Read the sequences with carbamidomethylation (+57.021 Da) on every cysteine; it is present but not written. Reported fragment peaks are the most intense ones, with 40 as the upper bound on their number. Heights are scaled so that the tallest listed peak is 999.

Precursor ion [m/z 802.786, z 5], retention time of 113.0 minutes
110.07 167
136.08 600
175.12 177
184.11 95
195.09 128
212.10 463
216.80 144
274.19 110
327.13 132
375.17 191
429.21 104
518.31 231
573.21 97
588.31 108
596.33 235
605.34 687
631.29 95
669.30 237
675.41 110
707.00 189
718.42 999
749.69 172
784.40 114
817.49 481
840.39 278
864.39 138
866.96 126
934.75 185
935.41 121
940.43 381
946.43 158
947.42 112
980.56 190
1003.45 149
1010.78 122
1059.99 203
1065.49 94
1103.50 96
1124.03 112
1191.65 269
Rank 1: HGGYKPSDEHKTDLNPDNLQGGDDLDPNYVLSSR[Deamidated]VR (tentative, 40%)
Observed mass: 4008.894 Da
Interpreted peaks:
110.07 167 H immonium
136.08 600 Y immonium
175.12 177 y(1)
184.11 95 NP-CO internal
195.09 128 b(2)
212.10 463 NP internal
216.80 144 ?
274.19 110 y(2)
327.13 132 NPD internal
375.17 191 PNY internal
429.21 104 ?
518.31 231 y(4)
573.21 97 ?
588.31 108 y(5)-NH3
596.33 235 y(10)++
605.34 687 y(5)
631.29 95 b(17)+++
669.30 237 ?
675.41 110 ?
707.00 189 b(19)+++
718.42 999 y(6)
749.69 172 b(20)+++
784.40 114 ?
817.49 481 y(7)
840.39 278 b(15)++
864.39 138 b(24)+++
866.96 126 ?
934.75 185 ?
935.41 121 ?
940.43 381 b(26)+++
946.43 158 b(17)++
947.42 112 ?
980.56 190 y(8)
1003.45 149 b(18)++
1010.78 122 b(28)+++
1059.99 203 b(19)++
1065.49 94 ?
1103.50 96 ?
1124.03 112 b(20)++
1191.65 269 y(10)

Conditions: The biological source of the sample is Homo sapiens. Sample conditions: material: brain tissue; clinical group: idiopathic Parkinson's disease. The enzyme used for digestion was trypsin. Tandem mass spectra were obtained on Q Exactive HF by means of HCD fragmentation.